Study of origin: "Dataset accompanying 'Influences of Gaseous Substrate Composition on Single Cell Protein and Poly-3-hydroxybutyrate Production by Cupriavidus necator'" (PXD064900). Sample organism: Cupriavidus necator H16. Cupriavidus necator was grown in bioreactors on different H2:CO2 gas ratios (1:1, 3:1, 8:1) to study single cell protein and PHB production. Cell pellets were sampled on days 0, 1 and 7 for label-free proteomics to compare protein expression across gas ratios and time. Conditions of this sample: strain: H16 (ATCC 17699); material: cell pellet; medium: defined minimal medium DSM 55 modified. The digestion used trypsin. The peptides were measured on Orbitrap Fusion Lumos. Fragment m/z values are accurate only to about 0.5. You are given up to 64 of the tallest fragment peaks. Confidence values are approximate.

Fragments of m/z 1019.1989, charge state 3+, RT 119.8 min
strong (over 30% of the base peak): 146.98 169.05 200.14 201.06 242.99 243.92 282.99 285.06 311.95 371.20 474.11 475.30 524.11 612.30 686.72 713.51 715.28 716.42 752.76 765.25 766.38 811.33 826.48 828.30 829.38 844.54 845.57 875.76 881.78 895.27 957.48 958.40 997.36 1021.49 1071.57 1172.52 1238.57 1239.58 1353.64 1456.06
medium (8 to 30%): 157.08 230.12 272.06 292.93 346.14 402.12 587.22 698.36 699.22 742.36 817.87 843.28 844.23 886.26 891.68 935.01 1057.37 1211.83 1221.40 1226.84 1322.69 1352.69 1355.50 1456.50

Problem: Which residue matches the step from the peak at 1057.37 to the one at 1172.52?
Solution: Peak-to-peak difference 115.15; matches aspartate (D), residue mass 115.03.

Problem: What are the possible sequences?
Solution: SLAKGEEITQDTSTLENPAILEQLKQAQ
Match probability: 0.98

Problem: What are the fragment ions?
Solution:
957.48,y8
1238.57,y11
811.33,b8-NH3
146.98,y1
474.11,y4
958.40,y8 isotope
715.28,y6 or b7
828.30,b8
1172.52,b11
844.54,y7
587.22,y5
1352.69,y12
1355.50,b25^2
272.06,b3
698.36,y6-NH3 or b7-NH3
843.28,b16-H2O^2
891.68,y16^2
346.14,y3
1057.37,b10

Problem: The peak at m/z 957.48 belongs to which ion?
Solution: The ion observed at m/z 957.48 is y8. It represents the last 8 residues (LEQLKQAQ), charge 1+.

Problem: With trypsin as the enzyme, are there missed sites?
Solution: The chain stayed uncut after K4 and K25, which makes 2.